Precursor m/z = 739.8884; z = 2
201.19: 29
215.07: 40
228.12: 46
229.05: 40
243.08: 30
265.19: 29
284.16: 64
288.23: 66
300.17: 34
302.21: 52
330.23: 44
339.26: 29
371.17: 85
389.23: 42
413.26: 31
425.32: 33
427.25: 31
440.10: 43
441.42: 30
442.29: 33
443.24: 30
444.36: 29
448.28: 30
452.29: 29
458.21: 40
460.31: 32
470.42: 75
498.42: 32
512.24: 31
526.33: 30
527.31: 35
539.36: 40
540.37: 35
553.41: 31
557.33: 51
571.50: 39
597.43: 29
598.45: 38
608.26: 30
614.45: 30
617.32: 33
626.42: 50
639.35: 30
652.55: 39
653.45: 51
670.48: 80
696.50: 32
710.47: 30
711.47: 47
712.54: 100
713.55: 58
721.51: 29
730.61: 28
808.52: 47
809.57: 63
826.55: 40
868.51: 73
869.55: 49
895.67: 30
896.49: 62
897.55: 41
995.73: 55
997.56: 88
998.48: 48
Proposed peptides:
#1 LNTEVLGVSVDSVF - 0.55
#2 anything else - 0.45
Observed mass: 1477.762 Da
Fragment matches: 265.19 is y2 +VF; 653.45 is y6; 809.57 is y8 +GV; 228.12 is b2 +LN; 458.21 is b4 +TE; 557.33 is b5 +V; 670.48 is b6 +L; 826.55 is b8 +GV; 441.42 is b4-NH3; 539.36 is b5-H2O; 710.47 is b7-NH3

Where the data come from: Source species: Arabidopsis thaliana. Recorded for this sample: genotype: DCS4 overexpression (Flag tag); treatment: immunoprecipitation bait DCS4 (Flag tag). The peptides result from digestion with trypsin. How were the spectra acquired? On Orbitrap Fusion, using HCD. Fragment masses are of low resolution, good to about 0.5 m/z.